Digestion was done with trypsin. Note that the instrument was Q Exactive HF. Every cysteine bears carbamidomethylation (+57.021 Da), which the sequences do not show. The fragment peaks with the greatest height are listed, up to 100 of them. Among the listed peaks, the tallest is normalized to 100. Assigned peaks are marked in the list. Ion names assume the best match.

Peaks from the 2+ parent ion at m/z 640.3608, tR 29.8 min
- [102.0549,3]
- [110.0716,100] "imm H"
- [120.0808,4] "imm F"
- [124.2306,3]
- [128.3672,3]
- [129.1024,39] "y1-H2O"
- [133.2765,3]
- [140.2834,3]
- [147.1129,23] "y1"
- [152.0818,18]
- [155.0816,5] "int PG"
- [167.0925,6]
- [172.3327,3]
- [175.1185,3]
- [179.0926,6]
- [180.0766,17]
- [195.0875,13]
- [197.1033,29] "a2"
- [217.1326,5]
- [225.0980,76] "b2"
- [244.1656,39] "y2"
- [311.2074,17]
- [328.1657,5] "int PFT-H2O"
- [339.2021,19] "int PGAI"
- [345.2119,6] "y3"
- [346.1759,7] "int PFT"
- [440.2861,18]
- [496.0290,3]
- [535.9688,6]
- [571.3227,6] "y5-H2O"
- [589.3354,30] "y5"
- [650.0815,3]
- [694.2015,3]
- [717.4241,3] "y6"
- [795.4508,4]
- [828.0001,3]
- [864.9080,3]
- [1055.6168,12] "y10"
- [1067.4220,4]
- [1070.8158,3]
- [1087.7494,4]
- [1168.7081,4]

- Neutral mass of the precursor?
  The value is 1278.707 Da, the product of (m/z − 1.00728) and 2.

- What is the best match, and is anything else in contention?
  HSPGAIKPFTPK
Posterior probability: 99%
Alternative assignments: none found

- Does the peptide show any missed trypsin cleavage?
  No.

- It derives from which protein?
  Proteasome component ECM29 (ECM29, P38737), residues 1308 to 1319.

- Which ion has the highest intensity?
  For m/z 110.0716, the assignment is imm H: the immonium ion of histidine.